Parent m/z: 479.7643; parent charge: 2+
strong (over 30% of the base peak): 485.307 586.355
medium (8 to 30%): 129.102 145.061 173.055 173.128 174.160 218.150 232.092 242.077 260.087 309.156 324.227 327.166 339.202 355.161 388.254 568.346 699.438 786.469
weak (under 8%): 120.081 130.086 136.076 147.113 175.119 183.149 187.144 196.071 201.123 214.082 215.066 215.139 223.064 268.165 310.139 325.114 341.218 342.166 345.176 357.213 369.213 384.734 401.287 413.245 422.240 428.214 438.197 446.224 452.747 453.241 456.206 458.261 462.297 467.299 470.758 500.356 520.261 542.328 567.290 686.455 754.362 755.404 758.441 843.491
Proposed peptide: N(deam)GSITPGLAK (high, 99%)
PTMs: deamidation on N1; Formula: C41H71N11O15; Theoretical neutral mass: 957.5131 Da; Matched intensity: 68%; Cleavages seen: 8 of 9; Neutral mass: 957.514 Da; Residues whose order the peaks leave open: G7-L8
Assignments: 129.102 y1-H2O | 130.086 y1-NH3 | 145.061 a2 | 147.113 y1 | 173.055 b2 | 187.144 int IT-CO | 201.123 y2-NH3 | 215.139 int IT | 218.150 y2 | 232.092 a3 | 242.077 b3-H2O | 260.087 b3 | 268.165 int PGL | 339.202 int PGLA | 341.218 y7-H2O²⁺ | 355.161 b4-H2O | 369.213 int ITPG | 384.734 y8-H2O²⁺ | 388.254 y4 | 413.245 y9-H2O²⁺ | 456.206 b5-H2O | 470.758 p-H2O²⁺ | 485.307 y5 | 568.346 y6-H2O | 586.355 y6 | 699.438 y7 | 786.469 y8 | 843.491 y9

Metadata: Sample conditions: organism: Lactiplantibacillus plantarum; strain: PCM 2675; material: extracellular vesicles; medium: MRS agar. Proteins were proteolysed with trypsin. The instrument used was Q Exactive HF.